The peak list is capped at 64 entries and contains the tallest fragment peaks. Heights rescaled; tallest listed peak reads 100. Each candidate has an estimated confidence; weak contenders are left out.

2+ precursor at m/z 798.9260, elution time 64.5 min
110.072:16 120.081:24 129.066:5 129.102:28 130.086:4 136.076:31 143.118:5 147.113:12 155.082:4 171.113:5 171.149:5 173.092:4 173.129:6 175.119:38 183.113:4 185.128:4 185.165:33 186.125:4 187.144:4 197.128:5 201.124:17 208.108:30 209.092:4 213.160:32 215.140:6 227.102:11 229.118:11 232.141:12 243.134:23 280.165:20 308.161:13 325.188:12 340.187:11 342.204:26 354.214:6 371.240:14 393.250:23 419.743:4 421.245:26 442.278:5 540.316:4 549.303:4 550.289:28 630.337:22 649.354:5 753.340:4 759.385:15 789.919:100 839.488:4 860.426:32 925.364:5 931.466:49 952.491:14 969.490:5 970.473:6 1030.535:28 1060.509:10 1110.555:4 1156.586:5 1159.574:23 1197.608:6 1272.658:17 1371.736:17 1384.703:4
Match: QPVLEVATEGMAPVR
Estimated confidence: very high, 99%
Could also be: none found
Chemical formula: C69H117N19O22S
Theoretical neutral mass: 1595.8341 Da
Explained intensity: 69%
Cleavages seen: 11 of 14
Species: Myxococcus xanthus
Measured neutral mass: 1595.837 Da
Explained peaks: prec-H2O++ = 789.919, y(9)+ = 931.466, y(1)+ = 175.119, internal VL-CO = 185.165, y(8)+ = 860.426, internal VL = 213.160, b(2)-H2O+ = 208.108, b(5)-NH3+ = 550.289, y(10)+ = 1030.535, b(4)-NH3+ = 421.245, internal VLE = 342.204, y(11)+ = 1159.574, internal LE = 243.134, y(6)+ = 630.337, y(13)+ = 1371.736, internal EV-CO = 201.124, y(12)+ = 1272.658, y(7)+ = 759.385, y(3)+ = 371.240, b(3)-NH3+ = 308.161, b(3)+ = 325.188, internal EV = 229.118, internal LE-CO = 215.140, y(3)-NH3+ = 354.214, internal PV = 197.128, b(6)-NH3+ = 649.354, internal VA = 171.113, y(4)+ = 442.278, internal VA-CO = 143.118, b(5)-H2O+ = 549.303, b(2)-NH3+ = 209.092, internal AT-H2O = 155.082, internal AT = 173.092

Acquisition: Organism of origin: Myxococcus xanthus DK 1622. Conditions of this sample: strain: DK1622 derivative. The proteins had been digested by trypsin. MS used: Q Exactive.